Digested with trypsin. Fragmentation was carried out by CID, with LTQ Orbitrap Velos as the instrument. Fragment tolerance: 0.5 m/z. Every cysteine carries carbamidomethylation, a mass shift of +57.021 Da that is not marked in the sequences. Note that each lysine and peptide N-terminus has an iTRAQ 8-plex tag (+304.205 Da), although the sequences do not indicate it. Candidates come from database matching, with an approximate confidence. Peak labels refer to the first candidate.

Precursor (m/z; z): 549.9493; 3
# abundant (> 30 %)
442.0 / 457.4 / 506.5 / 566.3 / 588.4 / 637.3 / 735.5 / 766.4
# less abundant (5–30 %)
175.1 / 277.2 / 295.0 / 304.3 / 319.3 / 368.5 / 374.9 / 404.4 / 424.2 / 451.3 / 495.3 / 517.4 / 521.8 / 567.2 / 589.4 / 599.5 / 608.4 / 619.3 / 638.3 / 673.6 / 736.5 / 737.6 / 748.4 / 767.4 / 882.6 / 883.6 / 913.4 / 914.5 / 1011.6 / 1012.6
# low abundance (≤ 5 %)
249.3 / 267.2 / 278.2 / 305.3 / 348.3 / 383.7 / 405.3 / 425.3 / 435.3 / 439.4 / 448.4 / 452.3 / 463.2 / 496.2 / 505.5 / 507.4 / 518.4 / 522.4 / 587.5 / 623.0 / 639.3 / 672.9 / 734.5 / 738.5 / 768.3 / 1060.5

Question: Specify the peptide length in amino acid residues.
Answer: Residue count: 11.

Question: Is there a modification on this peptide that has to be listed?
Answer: Yes, it is modified: oxidation on M9.

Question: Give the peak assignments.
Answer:
  175.1 y1
  304.3 y2
  319.3 y5++
  368.5 b4++
  374.9 y6-H2O++
  383.7 y6++
  404.4 b1
  405.3 b1 iso1
  442.0 b5++
  451.3 y3
  452.3 y3 iso1
  457.4 y7++
  506.5 b6++
  517.4 b2
  518.4 b2 iso1
  566.3 y4
  567.2 y4 iso1
  588.4 b3
  589.4 b3 iso1
  599.5 b8++
  619.3 y5-H2O
  623.0 y10++
  637.3 y5
  638.3 y5 iso1
  672.9 b9++
  735.5 b4
  736.5 b4 iso1
  748.4 y6-H2O
  766.4 y6
  767.4 y6 iso1
  882.6 b5
  883.6 b5 iso1
  913.4 y7
  914.5 y7 iso1
  1011.6 b6
  1012.6 b6 iso1
  1060.5 y8

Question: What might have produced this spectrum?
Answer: VLAFFEADM[Oxidation]ER [99%]

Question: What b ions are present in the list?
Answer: b1, b2, b3, b4, b5, b6, b8 and b9.

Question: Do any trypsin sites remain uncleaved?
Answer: Missed cleavages: none.